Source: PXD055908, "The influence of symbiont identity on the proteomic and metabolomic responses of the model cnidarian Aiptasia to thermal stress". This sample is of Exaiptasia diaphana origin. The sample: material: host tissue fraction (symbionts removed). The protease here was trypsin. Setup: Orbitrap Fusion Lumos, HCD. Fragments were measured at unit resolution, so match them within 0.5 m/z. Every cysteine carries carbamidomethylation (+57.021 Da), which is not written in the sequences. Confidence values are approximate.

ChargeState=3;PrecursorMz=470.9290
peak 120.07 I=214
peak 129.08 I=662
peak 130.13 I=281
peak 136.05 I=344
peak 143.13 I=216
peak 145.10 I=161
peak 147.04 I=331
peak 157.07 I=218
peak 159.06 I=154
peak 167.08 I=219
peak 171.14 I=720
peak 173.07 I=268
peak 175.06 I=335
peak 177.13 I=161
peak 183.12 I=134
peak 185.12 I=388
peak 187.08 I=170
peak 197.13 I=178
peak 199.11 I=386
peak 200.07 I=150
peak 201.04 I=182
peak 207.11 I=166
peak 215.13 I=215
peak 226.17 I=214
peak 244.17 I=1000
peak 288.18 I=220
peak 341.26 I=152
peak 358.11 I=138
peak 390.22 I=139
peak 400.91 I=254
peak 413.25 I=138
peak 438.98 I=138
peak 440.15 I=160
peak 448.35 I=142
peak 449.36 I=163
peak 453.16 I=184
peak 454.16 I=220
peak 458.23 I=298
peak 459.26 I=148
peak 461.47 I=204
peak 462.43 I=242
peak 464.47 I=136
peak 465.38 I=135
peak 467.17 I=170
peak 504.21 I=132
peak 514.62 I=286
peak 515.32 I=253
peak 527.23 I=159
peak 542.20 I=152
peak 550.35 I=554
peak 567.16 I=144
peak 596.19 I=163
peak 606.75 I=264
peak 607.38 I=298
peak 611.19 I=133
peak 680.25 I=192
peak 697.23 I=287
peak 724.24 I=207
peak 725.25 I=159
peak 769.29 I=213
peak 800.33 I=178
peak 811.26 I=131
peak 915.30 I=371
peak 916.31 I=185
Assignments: 175.06 = y1 +R, 390.22 = y3 +SK, 527.23 = y4 +H, 800.33 = y7 +GSE, 400.91 = y7 2+, 915.30 = y8 +D, 458.23 = y8 2+, 514.62 = y9 2+ +I, 550.35 = y10 2+ +A, 606.75 = y11 2+ +I, 199.11 = b2 +VV, 611.19 = b6, 171.14 = a2, 916.31 = y8 isotope
ID: VVIAIDGSEHSKR [99%]
Monoisotopic mass: 1409.7627 Da
Bonds covered: 8 of 12
From protein: UspA domain-containing protein (A0A913Y067)
Protein positions: 14-26
Protein's organism: Exaiptasia diaphana
Order taken from the database: G7-E9, S11-K12